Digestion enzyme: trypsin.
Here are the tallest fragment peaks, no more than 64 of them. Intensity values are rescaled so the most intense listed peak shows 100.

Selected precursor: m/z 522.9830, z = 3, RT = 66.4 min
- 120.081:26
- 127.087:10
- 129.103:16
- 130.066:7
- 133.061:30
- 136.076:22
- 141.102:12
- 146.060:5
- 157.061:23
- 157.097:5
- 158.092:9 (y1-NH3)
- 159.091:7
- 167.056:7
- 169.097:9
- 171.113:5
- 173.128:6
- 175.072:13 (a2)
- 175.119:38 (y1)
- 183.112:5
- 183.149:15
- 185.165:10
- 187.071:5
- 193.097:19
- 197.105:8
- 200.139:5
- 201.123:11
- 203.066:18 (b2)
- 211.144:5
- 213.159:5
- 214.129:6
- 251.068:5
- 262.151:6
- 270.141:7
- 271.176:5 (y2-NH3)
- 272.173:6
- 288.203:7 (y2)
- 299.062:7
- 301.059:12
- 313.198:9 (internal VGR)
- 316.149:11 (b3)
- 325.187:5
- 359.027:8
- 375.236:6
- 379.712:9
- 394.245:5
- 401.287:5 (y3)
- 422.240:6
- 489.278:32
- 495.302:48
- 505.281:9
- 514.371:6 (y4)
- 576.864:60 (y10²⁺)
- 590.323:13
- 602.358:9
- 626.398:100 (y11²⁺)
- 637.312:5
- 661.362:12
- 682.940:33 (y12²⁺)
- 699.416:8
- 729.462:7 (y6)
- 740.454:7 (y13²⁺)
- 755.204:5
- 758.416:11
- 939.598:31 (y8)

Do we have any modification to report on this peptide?
Nope.

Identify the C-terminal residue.
Arginine (R).

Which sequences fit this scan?
SDIVGRPISQLLLR
Certainty: almost certain, 99%
Could also be: none

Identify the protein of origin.
C-1-tetrahydrofolate synthase, cytoplasmic (PTSG_09498, F2UL65, Salpingoeca rosetta), residues 173 to 186.